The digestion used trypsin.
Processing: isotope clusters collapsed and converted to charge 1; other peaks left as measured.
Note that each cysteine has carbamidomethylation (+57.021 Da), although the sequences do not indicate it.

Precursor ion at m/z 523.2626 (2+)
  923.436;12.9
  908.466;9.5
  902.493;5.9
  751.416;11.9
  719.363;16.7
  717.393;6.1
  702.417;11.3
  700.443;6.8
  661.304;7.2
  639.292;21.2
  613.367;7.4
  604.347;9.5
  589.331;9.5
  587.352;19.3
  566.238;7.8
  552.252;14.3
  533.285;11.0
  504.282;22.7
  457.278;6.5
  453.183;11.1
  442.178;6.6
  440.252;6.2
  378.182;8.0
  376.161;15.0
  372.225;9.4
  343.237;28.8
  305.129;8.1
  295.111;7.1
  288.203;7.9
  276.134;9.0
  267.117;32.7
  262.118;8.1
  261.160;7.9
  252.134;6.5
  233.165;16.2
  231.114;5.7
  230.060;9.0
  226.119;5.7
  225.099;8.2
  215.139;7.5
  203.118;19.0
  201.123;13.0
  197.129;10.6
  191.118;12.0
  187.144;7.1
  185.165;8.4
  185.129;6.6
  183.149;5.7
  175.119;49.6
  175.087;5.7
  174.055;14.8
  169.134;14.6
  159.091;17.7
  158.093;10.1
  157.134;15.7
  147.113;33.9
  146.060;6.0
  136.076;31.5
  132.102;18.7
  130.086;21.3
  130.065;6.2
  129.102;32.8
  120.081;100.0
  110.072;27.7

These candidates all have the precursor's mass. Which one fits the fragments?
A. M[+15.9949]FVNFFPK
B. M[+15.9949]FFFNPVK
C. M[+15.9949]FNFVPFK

Choice B (M[+15.9949]FFFNPVK). Matched fragment ions of the b and y series: 3 for A, 7 for B and 3 for C.

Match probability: 99%
Peaks accounted for: 120.08 = Imm-F, 129.10 = y1-H2O, 130.09 = y1-NH3, 147.11 = y1, 231.11 = b2-CH4SO, 267.12 = a2, 295.11 = b2, 343.24 = y3, 378.18 = b3-CH4SO, 440.25 = y4-NH3, 442.18 = b3, 457.28 = y4, 604.35 = y5, 639.29 = b5-CH4SO, 751.42 = y6